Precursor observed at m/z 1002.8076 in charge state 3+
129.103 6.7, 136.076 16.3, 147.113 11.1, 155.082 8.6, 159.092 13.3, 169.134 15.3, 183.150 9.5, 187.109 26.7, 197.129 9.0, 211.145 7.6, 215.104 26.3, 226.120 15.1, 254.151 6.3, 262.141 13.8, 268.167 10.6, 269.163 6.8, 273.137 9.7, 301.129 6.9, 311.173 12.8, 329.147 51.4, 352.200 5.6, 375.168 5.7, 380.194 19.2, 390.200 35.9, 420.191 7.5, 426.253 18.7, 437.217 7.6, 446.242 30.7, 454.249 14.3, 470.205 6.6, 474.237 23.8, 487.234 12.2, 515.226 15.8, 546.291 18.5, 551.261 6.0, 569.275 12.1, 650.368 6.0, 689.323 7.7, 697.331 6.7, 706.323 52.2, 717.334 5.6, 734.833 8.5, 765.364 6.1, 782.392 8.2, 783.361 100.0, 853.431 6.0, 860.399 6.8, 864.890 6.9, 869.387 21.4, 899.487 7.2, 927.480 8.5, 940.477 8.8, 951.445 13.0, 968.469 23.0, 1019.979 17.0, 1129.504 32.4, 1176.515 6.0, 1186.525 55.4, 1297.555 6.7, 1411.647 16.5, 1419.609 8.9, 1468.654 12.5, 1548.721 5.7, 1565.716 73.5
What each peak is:
m/z 783.361: y15 2+
m/z 1565.716: y15
m/z 1186.525: y11
m/z 706.323: y7
m/z 329.147: b3
m/z 390.200: y4
m/z 1129.504: y10
m/z 187.109: a2
m/z 215.104: b2
m/z 474.237: int(PVGGY)
m/z 968.469: b8
m/z 869.387: y8
m/z 380.194: int(PGPQ)
m/z 546.291: y6
m/z 1019.979: y20 2+
m/z 1411.647: y13
m/z 136.076: imm. Y
m/z 515.226: b4
m/z 169.134: int(PV-CO)
m/z 226.120: int(PQ)
m/z 454.249: int(WPIG)
m/z 262.141: y2
m/z 159.092: imm. W
m/z 951.445: b8-NH3
m/z 311.173: int(PVGG)
m/z 1468.654: y14
m/z 487.234: a4
m/z 147.113: y1
m/z 268.167: int(PIG)
m/z 273.137: int(NW-CO)
m/z 183.150: int(PI-CO)
m/z 197.129: int(PV)
m/z 940.477: a8
m/z 155.082: int(PG)
m/z 734.833: y14 2+
m/z 782.392: b7
m/z 437.217: int(PGPQG)
m/z 211.145: int(PI)
m/z 301.129: int(NW)
m/z 864.890: y16 2+
m/z 1297.555: y12-NH3
m/z 129.103: y1-H2O
m/z 254.151: int(PVG)
m/z 765.364: b7-NH3
m/z 650.368: int(PIGWPV)
m/z 375.168: int(GGYP)
Best candidate: DVNWPIGWPVGGYPGPQGPYYC(cam)GVGADK
Match confidence: confident, 99%
Alternative assignments: none
Mods: carbamidomethylation on C22
Elemental formula: C140H192N34O39S
Matched intensity: 85%
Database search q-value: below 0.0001
Protein match: Glutamine synthetase cytosolic isozyme 1-3 (GLN1-3, Q9LVI8)
Position in protein: 138-165
Neutral mass: 3005.401 Da
Order taken from the database: D1-V2, P5-G7, P9-G12, P16-Q17, P19-Y20, G23-V24, G25-A26

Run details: Organism(s): Arabidopsis thaliana. Experimental condition: strain: Col-0; genotype: wild type; material: seedlings (cotyledons); treatment: lincomycin; time: 6 days after sowing; extract: soluble protein fraction. Digested with trypsin. The peptides were measured on Q Exactive.